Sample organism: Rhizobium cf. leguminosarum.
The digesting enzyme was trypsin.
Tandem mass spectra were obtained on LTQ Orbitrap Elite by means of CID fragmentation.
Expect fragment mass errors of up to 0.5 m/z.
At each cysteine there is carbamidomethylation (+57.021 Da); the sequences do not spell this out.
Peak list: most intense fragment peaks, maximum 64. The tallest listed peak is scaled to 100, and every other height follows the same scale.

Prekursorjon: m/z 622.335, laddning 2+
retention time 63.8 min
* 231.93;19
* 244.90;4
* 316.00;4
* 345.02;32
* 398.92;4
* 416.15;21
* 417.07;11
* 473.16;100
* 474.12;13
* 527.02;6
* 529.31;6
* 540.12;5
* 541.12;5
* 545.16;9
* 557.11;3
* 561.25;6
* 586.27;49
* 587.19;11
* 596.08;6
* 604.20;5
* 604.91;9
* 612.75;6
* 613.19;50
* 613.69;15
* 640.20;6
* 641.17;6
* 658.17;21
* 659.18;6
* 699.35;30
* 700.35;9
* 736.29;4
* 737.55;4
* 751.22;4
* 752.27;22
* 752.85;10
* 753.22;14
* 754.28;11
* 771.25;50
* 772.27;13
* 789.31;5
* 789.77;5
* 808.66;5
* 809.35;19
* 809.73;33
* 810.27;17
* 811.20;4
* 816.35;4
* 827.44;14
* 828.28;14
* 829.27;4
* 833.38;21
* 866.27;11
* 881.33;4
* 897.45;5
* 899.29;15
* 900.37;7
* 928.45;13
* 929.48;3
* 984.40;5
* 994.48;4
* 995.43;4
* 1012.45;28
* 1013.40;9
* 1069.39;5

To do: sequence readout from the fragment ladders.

The precursor ion (m/z 622.335, charge 2+) has a neutral mass of 1242.655 Da.

y series read C-terminus first; origin at water plus a proton (19.018):
y2 231.93: +212.91 = possibly G + R, or N + V
y3 345.02: +113.09 = L/I
y4 416.15: +71.13 = A
y5 473.16: +57.01 = G
y6 586.27: +113.11 = L/I
y7 699.35: +113.08 = L/I
y8 827.44: +128.09 = K/Q
y9 928.45: +101.01 = T
The last y ion falls 315.21 short of MH+, which corresponds to possibly E + W

b series | from N-terminus | start H+ (1.007):
b ion 316.00: +314.99 = possibly E + W
b ion 417.07: +101.07 = T
b ion 545.16: +128.09 = K/Q
b ion 658.17: +113.01 = L/I
b ion 771.25: +113.08 = L/I
b ion 899.29: +128.04 = possibly K/Q, or A + G
b ion 1012.45: +113.16 = L/I
b ion 1069.39: +56.94 = G
Final b -> MH+ less water: 156.26 = R

Reading, N- to C-terminus: {314.99}T(K/Q)LLGALGR (unresolved stretches are given as masses). I and L are not distinguished.

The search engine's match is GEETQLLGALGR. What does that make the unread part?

The gap of 314.99 is GEE, calculated 315.107.
Total: 1242.657 Da calculated, 1242.655 Da from the precursor.

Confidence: 99%
What each peak is: 231.93 y2, 316.00 b3, 345.02 y3, 416.15 y4, 417.07 b4, 473.16 y5, 474.12 y5 13C, 527.02 b5-18, 529.31 y10(2+), 545.16 b5, 586.27 y6, 587.19 y6 13C, 613.19 precursor-18(2+), 640.20 b6-18, 641.17 b6-17, 658.17 b6, 659.18 b6 13C, 699.35 y7, 700.35 y7 13C, 771.25 b7, 772.27 b7 13C, 809.35 y8-18, 827.44 y8, 881.33 b9-18, 899.29 b9, 900.37 b9 13C, 928.45 y9, 929.48 y9 13C, 984.40 a10, 994.48 b10-18, 1012.45 b10, 1013.40 b10 13C, 1069.39 b11